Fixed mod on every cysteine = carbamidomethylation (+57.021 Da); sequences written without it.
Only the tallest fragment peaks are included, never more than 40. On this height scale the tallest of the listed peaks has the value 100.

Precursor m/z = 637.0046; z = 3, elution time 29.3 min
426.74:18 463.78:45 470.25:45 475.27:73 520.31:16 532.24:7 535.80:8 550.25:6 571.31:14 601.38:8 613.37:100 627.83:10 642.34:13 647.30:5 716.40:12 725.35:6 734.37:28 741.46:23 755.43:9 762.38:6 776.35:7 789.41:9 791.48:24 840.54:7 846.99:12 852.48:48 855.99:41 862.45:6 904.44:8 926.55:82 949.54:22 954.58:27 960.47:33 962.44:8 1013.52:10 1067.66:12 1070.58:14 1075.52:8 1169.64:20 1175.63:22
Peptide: ALEEKYPEPPLATPPEK (fairly high, 90%)
Modified residues: none
Precursor mass error: +2.1 ppm
Backbone bonds with an ion: 7 of 16
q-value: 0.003
Specificity: one end was not made by the enzyme
Explained peaks: y4 470.25, y6 642.34, y7 755.43, y8 852.48, y8++ 426.74, y9 949.54, y9++ 475.27, y11 1175.63, b5 571.31, b6 734.37, b8 960.47, y14-H2O++ 789.41, internal EEKY 550.25

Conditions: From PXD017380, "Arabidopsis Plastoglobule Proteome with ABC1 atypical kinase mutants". Source organism: Arabidopsis thaliana. Conditions of this sample: strain: Col-0; time: 2.5 weeks growth; medium: soil, 16 hour photoperiod. Proteolytic enzyme: trypsin. The measurements were made on Q Exactive.